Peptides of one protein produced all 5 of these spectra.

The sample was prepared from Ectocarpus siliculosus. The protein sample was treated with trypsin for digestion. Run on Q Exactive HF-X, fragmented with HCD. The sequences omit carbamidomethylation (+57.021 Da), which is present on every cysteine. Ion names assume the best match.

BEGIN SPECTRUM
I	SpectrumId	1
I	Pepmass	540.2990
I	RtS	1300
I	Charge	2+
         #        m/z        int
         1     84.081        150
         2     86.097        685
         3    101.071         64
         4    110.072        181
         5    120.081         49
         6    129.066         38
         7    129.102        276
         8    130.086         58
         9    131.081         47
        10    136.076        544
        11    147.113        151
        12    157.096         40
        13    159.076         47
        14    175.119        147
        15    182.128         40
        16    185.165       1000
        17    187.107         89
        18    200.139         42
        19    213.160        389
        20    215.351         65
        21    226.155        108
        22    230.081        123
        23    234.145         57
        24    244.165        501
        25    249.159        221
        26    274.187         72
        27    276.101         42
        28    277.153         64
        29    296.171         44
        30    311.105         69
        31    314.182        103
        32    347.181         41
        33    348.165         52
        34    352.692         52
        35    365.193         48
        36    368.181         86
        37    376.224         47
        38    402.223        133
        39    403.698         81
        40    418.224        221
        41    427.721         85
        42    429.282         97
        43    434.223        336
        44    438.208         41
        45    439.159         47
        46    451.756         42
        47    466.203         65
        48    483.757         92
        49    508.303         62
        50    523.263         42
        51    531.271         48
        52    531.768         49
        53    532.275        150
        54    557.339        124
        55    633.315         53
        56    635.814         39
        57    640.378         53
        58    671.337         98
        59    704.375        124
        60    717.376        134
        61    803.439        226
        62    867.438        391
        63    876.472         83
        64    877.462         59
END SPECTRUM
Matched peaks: 84.081: imm. K-NH3, 86.097: imm. L/I, 101.071: imm. Q, 129.102: y1-H2O, 130.086: y1-NH3, 136.076: imm. Y, 147.113: y1, 185.165: a2, 213.160: b2, 226.155: y2-H2O, 244.165: y2, 276.101: internal M[Oxidation]Q, 311.105: internal YM[Oxidation], 314.182: internal QGK, 352.692: y6++, 376.224: b3, 402.223: y7-CH4SO++, 429.282: y4, 434.223: y7++, 451.756: y8-CH4SO++, 483.757: y8++, 508.303: prec-CH4SO++, 523.263: b4, 557.339: y5, 640.378: y6-CH4SO, 704.375: y6, 803.439: y7-CH4SO, 867.438: y7
Top candidate: LVYM[Oxidation]QGKPK, firm, 99%

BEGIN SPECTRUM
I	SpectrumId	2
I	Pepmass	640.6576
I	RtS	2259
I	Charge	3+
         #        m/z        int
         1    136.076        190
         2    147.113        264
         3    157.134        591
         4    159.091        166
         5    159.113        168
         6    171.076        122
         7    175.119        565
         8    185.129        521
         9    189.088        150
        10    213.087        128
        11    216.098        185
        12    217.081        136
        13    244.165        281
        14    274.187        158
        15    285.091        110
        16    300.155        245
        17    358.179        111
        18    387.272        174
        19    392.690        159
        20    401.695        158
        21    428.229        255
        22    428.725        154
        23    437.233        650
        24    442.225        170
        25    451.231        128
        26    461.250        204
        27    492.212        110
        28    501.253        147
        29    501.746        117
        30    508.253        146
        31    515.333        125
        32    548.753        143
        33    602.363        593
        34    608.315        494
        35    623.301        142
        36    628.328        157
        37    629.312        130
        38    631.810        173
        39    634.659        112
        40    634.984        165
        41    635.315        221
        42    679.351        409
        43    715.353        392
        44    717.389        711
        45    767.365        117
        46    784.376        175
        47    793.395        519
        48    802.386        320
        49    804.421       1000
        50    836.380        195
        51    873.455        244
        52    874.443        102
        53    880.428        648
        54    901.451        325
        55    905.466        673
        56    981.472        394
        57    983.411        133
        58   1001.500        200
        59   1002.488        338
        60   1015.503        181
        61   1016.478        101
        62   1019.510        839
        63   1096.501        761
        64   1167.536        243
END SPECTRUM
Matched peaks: 159.091: imm. W, 171.076: internal TS-H2O, 175.119: y1, 189.088: internal TS, 216.098: internal NT, 274.187: y2, 358.179: b5++, 387.272: y3, 392.690: b6-H2O++, 401.695: b6++, 442.225: b7-H2O++, 451.231: b7++, 501.253: y9-H2O++, 501.746: y9-NH3++, 508.253: b8++, 515.333: y4, 602.363: y5, 634.659: prec-H2O+++, 634.984: prec-NH3+++, 635.315: prec-NH3+++ isotope, 715.353: b5, 717.389: y6, 784.376: b6-H2O, 802.386: b6, 804.421: y7, 873.455: a7, 901.451: b7, 905.466: y8, 1001.500: y9-H2O, 1002.488: y9-NH3, 1015.503: b8, 1019.510: y9
Top candidate: RKEWDSVNTSDSQLVR, firm, 99%

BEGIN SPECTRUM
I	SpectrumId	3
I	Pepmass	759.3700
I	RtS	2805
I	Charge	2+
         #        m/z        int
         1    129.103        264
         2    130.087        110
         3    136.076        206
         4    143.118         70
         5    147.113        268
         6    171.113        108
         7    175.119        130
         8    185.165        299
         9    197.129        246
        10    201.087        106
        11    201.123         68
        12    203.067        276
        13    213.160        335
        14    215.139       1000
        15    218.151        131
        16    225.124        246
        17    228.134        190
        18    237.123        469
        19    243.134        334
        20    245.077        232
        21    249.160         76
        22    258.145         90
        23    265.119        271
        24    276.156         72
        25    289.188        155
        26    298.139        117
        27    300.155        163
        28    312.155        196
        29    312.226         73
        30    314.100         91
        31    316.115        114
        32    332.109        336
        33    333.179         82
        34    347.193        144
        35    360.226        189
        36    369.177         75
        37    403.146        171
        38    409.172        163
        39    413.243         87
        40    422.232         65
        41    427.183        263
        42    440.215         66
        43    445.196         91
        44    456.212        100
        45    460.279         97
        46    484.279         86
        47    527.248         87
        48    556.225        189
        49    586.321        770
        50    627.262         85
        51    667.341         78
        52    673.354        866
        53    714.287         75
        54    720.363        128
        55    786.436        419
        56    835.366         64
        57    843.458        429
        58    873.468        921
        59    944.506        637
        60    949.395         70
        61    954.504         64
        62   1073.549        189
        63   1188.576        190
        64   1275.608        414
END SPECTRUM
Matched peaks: 129.103: y1-H2O, 130.087: y1-NH3, 147.113: y1, 201.087: internal EA, 201.123: y2-NH3, 203.067: internal SD, 215.139: a2, 218.151: y2, 225.124: b2-H2O, 243.134: b2, 245.077: internal DE, 289.188: y3, 298.139: internal PEA, 312.155: b3-H2O, 314.100: internal SDE-H2O, 316.115: internal DEA, 332.109: internal SDE, 360.226: y4, 369.177: internal PEAA, 403.146: internal SDEA, 427.183: b4-H2O, 440.215: internal PEAAA, 445.196: b4, 556.225: b5-H2O, 586.321: y6, 627.262: b6-H2O, 673.354: y7, 786.436: y8, 873.468: y9, 944.506: y10, 1073.549: y11, 1188.576: y12, 1275.608: y13
Top candidate: ELSDEASLSPEAAAK, firm, 99%

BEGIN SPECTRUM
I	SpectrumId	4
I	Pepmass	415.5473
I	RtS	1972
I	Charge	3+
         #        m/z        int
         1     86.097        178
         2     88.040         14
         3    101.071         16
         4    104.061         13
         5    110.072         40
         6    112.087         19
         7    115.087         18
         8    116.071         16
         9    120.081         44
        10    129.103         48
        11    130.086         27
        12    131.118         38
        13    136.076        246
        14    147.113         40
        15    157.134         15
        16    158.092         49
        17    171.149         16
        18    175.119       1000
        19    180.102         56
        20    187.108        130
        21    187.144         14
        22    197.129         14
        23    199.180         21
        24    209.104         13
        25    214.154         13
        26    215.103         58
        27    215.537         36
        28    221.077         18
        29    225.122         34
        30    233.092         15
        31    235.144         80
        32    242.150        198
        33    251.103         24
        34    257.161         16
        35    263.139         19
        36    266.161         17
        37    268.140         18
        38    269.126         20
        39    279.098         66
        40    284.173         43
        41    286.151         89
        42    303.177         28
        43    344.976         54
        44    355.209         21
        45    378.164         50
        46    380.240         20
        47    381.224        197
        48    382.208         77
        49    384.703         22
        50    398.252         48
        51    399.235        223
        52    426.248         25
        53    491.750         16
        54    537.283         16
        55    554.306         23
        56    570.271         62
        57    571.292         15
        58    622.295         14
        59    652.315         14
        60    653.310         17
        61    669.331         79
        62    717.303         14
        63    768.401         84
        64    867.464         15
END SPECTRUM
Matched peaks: 88.040: imm. D, 101.071: imm. Q, 110.072: imm. H, 129.103: y1-H2O, 130.086: y1-NH3, 136.076: imm. Y, 147.113: y1, 235.144: a2, 263.139: b2, 266.161: y2-H2O, 284.173: y2, 355.209: y3, 378.164: b3, 384.703: y7++, 426.248: y4, 491.750: y9++, 537.283: y5-NH3, 554.306: y5, 652.315: y6-NH3, 669.331: y6, 768.401: y7, 867.464: y8
Top candidate: VYDVVDQAAHK, firm, 99%

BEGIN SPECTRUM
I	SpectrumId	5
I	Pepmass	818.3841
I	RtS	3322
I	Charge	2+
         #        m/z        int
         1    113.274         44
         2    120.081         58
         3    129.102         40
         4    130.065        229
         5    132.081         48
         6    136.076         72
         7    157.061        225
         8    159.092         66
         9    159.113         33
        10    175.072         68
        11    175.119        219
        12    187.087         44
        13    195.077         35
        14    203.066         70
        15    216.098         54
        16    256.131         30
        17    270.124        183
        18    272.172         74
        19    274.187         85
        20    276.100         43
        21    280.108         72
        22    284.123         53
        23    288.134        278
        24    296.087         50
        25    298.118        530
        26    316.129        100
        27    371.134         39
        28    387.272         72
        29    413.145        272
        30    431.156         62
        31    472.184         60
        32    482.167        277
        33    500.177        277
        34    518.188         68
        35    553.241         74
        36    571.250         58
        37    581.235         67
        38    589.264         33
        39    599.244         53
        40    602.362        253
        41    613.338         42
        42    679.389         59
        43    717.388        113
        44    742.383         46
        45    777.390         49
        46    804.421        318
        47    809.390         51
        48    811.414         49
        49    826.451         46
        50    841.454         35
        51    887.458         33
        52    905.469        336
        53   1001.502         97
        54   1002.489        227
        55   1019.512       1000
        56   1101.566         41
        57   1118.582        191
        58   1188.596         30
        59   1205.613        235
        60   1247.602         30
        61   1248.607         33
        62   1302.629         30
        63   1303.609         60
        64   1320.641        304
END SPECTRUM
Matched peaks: 159.092: imm. W, 175.072: internal DS-CO, 175.119: y1, 203.066: internal DS, 216.098: internal NT, 274.187: y2, 288.134: a2, 298.118: b2-H2O, 316.129: b2, 387.272: y3, 413.145: b3-H2O, 431.156: b3, 500.177: b4-H2O, 518.188: b4, 599.244: b5-H2O, 602.362: y5, 717.388: y6, 804.421: y7, 887.458: y8-H2O, 905.469: y8, 1001.502: y9-H2O, 1002.489: y9-NH3, 1019.512: y9, 1118.582: y10, 1188.596: y11-NH3, 1205.613: y11, 1302.629: y12-H2O, 1303.609: y12-NH3, 1320.641: y12
Top candidate: EWDSVNTSDSQLVR, firm, 99%

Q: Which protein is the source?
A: START domain-containing protein (Esi_0006_0149, D8LQJ8).

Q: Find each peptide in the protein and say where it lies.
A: VYDVVDQAAHK (59-69), RKEWDSVNTSDSQLVR (101-116), EWDSVNTSDSQLVR (103-116), LVYMQGKPK (124-132), ELSDEASLSPEAAAK (237-251).

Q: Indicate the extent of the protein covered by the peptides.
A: They cover 51 of 253 residues (20%).